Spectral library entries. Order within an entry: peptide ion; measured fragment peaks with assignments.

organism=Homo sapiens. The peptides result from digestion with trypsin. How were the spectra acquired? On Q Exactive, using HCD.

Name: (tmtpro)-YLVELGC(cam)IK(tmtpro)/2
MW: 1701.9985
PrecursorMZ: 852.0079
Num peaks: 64
101.0715 15
102.0555 10 immonium E
104.0713 8
110.0719 12
120.0812 43
136.0760 36 immonium Y
141.1025 8
143.1182 44
158.0928 8
159.0918 9
167.0930 25
169.0974 7
175.1193 22
177.1027 7
179.1700 8
183.1500 7
185.0925 7
185.1651 7 internal-LV-CO
187.1079 7
193.0975 8
200.1396 7
201.1239 8
213.1602 7 internal-LV
228.1345 7
230.1707 44
232.1773 9
233.1808 20
240.1344 8
258.1456 15
272.1729 6
286.1402 7
305.2148 56 tag ion
321.2097 8
323.2258 10
331.1438 7 internal-LGC(cam)
388.2883 17
418.2985 10
440.2838 42 a1
451.3208 88 y1
468.2787 100 b1
505.3320 6
538.3528 8
553.3684 12 a2
564.4052 21 y2
581.3630 76 b2
652.4399 9 a3
680.4319 49 b3
724.4366 14 y3
781.4576 43 y4
809.4746 59 b4
894.5432 23 y5
922.5584 20 b5
979.5818 9 b6
1023.5861 18 y6
1048.6068 7
1111.6167 8 a7
1122.6566 10 y7
1139.6099 10 b7
1235.7346 7 y8
1542.8785 14
1544.8787 9
1545.8569 9
1546.8949 11
1547.8967 15
Est. probability: 0.99

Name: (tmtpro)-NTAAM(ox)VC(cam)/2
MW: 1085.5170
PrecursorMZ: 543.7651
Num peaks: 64
102.0553 2
110.0716 16
116.0167 7
120.0810 4
136.0757 3
138.0550 9
144.0114 2
147.0764 3
155.0815 2
155.1178 5
158.0924 1
162.0219 22
175.1190 5
179.0484 83 y1
199.1081 2
202.0532 3
219.0800 7 internal-AM(ox)
219.1161 12 internal-M(ox)V-CO
226.1551 2
227.1024 4
230.1698 4
233.1800 3
244.1293 4 internal-TAA
246.6581 5
247.1112 2 internal-M(ox)V
251.6508 5
260.6565 2
273.1720 2
278.1167 19 y2
282.1774 2
287.1692 9
296.1744 13
305.2140 5 tag ion
323.2246 2
331.6926 4
348.2569 2
361.1540 2 y3-CH4SO
391.2619 3 a1
408.7487 8
419.2574 18 b1
451.3201 4
476.2789 4
492.3097 7 a2
502.2945 9 b2-H2O
519.3023 3
520.3050 47 b2
538.3513 2
547.3151 3
563.3469 10 a3
573.3322 4 b3-H2O
574.3169 1 b3-NH3
590.3369 3
591.3419 59 b3
608.3700 1
634.3845 9 a4
644.3672 3 b4-H2O
645.3509 2 b4-NH3
661.3765 6
662.3790 100 b4
717.4213 2
718.3914 2
745.4164 16 b5-CH4SO
793.3978 3
809.4138 15 b5
Est. probability: 0.99

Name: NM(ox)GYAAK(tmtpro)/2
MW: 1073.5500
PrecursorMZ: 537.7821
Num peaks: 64
100.0396 8
110.0716 7
120.0808 6
125.0711 8
136.0394 4
136.0757 45 immonium Y
153.0657 14
158.0923 4
161.4900 5
164.0342 8
170.0923 50
175.1189 5
176.0376 5
177.0689 4 internal-M(ox)G-CO
179.0450 6
181.0607 100
182.0691 21
193.0972 8 internal-GY-CO
196.0714 8
198.0872 29 b2-CH4SO
205.0642 11 internal-M(ox)G
210.0874 3
221.0556 8
221.0923 4 internal-GY
230.1703 14
232.1768 6
233.0590 4
233.1803 7
236.0667 5
238.0820 16
245.0589 31 b2-NH3
255.1087 23 b3-CH4SO
262.0855 91 b2
284.0700 5
285.0543 8
301.0958 5 b3-H2O
302.0800 19 b3-NH3
304.1290 4
305.2140 15 tag ion
310.1182 3
314.1122 5
319.1066 30 b3
338.1139 6
340.1323 5
350.1169 6
355.1399 9
356.1240 26
368.1277 12 internal-M(ox)GY
373.1501 10
378.1117 15
384.1183 9
388.2873 8
401.1459 4
420.1220 9
451.3197 88 y1
454.1754 13
472.1829 5
521.3552 6
522.3569 91 y2
575.3835 4 y3-H2O
593.3937 80 y3
603.3787 7
756.4573 13 y4
813.4785 25 y5
Est. probability: 0.99

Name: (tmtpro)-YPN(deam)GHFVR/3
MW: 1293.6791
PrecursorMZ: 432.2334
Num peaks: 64
110.0715 100 immonium H
112.0871 4 immonium R-NH3
115.0521 6
115.0868 5
116.0708 7
120.0809 18 immonium F
122.0714 6
136.0756 44 immonium Y
142.0974 3
144.0784 11
150.0661 4
150.0986 3
158.0923 8 y1-NH3
161.0911 4
167.0818 3
167.0926 12 internal-GH-CO
172.0732 4
175.1188 53 y1
178.0609 9
179.1696 4
195.0875 24 internal-GH
213.0868 16 internal-PN(deam)
219.1490 17 internal-FV-CO
220.6449 5
233.1801 4
247.1440 6 internal-FV
250.1508 5
251.2036 4
257.1394 7 internal-HF-CO
257.1606 6 y2-NH3
264.1089 5
274.1870 18 y2
279.1467 12
279.6607 18 y4 2+
282.1193 6
285.1342 9 internal-HF
290.6527 6
304.2299 6
305.2138 47 tag ion
308.1712 8 y5 2+
310.1141 12 internal-N(deam)GH
342.1557 13 internal-GHF
361.1614 8
366.1919 4
404.2286 8 y3-NH3
414.7184 4
421.2553 60 y3
429.1879 4
440.2825 53 a1
441.2240 4 internal-GHFV
457.1827 8 internal-N(deam)GHF
467.2744 4
468.2773 72 b1
556.2509 4
558.3141 9 y4
598.3091 4 y5-NH3
615.3355 47 y5
680.3574 4 b3
712.3513 3
713.3361 7 y6-NH3
730.3624 34 y6
737.3784 7 b4
809.4045 5
827.4152 12 y7
Est. probability: 0.99

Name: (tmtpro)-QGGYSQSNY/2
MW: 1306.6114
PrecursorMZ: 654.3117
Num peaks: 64
101.0713 9 immonium Q
102.0554 3
105.0662 7
107.0494 4
110.0716 19
115.0504 3 internal-GG
119.0493 7
136.0757 100 immonium Y
157.0607 6
165.0546 6
170.0923 3
175.1191 4
181.0608 6
182.0812 6 y1
185.0551 3
198.0873 9 internal-SQ-H2O
199.0712 6
202.0821 12 internal-SN
216.0656 8
216.0977 15 internal-SQ
217.1398 4
227.1134 5
230.1700 6
233.0920 6 internal-YS-H2O
233.1798 3
237.0869 4
245.6505 6
250.0821 3
250.1187 3
251.1023 4 internal-YS
261.0873 3
262.0710 10
268.0928 5
274.1614 4
274.1860 3
279.0973 9 y2-NH3
285.1188 4
296.1237 3 y2
305.2138 7 tag ion
313.1135 3
320.1239 8
390.2037 3
398.7166 3
399.2082 4
405.2775 7 a1
418.2989 3
433.2729 26 b1
490.2940 16 b2
519.3146 4
530.2899 3 b3-NH3
532.3428 3
546.3080 4
547.3156 72 b3
618.4138 3
682.3839 33 a4
710.3788 40 b4
769.4174 5 a5
779.4003 13 b5-H2O
789.4421 4
797.4112 17 b5
814.4382 5
925.4706 5 b6
994.4957 3 b7-H2O
1127.5264 3
Est. probability: 0.99